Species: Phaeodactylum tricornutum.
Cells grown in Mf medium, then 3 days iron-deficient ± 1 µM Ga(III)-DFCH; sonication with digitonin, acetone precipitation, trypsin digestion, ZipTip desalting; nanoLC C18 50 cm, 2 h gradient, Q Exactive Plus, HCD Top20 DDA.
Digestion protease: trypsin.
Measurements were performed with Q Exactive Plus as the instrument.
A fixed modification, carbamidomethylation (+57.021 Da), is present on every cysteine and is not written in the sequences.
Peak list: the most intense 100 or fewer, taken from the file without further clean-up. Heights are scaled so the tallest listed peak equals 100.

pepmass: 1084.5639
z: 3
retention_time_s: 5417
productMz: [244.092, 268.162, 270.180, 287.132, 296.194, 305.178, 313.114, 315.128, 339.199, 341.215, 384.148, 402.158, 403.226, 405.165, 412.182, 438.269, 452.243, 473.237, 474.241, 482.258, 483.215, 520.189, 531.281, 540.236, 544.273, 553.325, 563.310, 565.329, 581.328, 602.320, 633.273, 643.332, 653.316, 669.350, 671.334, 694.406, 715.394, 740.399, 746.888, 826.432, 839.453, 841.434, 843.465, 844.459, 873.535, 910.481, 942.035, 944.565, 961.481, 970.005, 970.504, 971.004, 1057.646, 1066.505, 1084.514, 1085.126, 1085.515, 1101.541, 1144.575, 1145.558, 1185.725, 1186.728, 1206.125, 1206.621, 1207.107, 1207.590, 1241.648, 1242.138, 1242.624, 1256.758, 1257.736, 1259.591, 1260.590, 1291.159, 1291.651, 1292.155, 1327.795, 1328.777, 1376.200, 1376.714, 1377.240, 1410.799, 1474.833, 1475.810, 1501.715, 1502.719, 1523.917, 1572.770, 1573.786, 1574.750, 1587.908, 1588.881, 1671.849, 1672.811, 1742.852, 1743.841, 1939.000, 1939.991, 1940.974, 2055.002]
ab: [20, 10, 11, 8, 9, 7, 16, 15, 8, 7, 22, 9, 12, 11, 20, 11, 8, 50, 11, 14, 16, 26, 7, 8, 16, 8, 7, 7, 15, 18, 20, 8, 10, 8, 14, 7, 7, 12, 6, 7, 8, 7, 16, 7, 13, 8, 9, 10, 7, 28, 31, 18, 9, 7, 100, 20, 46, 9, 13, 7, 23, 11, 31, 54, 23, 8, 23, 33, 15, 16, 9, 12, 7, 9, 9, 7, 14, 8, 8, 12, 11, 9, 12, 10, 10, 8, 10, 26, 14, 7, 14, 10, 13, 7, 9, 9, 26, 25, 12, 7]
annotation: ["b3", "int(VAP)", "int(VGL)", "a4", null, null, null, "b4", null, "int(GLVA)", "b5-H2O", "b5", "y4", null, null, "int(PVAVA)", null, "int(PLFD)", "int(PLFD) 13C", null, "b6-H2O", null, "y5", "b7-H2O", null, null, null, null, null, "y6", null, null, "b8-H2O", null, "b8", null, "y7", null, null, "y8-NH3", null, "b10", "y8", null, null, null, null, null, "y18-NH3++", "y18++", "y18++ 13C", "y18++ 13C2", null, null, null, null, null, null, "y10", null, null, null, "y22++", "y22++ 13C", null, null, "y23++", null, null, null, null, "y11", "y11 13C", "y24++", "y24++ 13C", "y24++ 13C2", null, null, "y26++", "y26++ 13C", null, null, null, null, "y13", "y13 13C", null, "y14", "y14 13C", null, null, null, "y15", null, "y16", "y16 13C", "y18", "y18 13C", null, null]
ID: N[+0.9840]GAASVGLVAPLFDPVAVANKDWDQIAQNAAK
Estimated probability: 0.98
Modified residues: deamidation on N1
Chemical formula: C145H227N39O46
Precursor error: +2.3 ppm
Cleavages seen: 19 of 31
Observed mass: 3250.670 Da